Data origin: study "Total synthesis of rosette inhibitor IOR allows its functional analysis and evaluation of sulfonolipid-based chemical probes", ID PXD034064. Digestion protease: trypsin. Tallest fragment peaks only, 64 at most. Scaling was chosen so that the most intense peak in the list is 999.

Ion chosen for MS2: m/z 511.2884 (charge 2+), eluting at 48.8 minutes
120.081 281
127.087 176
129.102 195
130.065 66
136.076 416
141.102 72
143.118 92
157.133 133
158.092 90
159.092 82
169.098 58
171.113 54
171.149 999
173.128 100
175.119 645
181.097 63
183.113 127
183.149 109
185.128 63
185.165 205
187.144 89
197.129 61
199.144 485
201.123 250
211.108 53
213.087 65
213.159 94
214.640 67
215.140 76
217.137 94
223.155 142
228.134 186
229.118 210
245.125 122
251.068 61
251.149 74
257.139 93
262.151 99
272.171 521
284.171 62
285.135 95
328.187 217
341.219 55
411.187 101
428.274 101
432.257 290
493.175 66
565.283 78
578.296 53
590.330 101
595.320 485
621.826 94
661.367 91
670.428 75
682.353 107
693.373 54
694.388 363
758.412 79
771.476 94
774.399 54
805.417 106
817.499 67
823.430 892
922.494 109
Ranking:
1. VVEVYGISR: near certain, 99%
Error: +1.8 ppm
Cleavages seen: 7 of 8
Protein match: PPM-type phosphatase domain-containing protein (PTSG_09107, F2UMR2)
Residues: 337-345
Species: Salpingoeca rosetta
Precursor neutral mass: 1020.562 Da
Residues whose order the peaks leave open: G6-I7
What each peak is:
* 136.076 = immonium Y
* 143.118 = int(GI-CO)
* 158.092 = y1-NH3
* 171.113 = int(GI)
* 171.149 = a2
* 173.128 = int(IS-CO)
* 175.119 = y1
* 183.113 = int(IS-H2O)
* 199.144 = b2
* 201.123 = int(IS)
* 211.108 = int(VE-H2O)
* 229.118 = int(VE)
* 245.125 = y2-NH3
* 262.151 = y2
* 328.187 = b3
* 432.257 = y4
* 578.296 = y5-NH3
* 595.320 = y5
* 694.388 = y6
* 805.417 = y7-H2O
* 823.430 = y7
* 922.494 = y8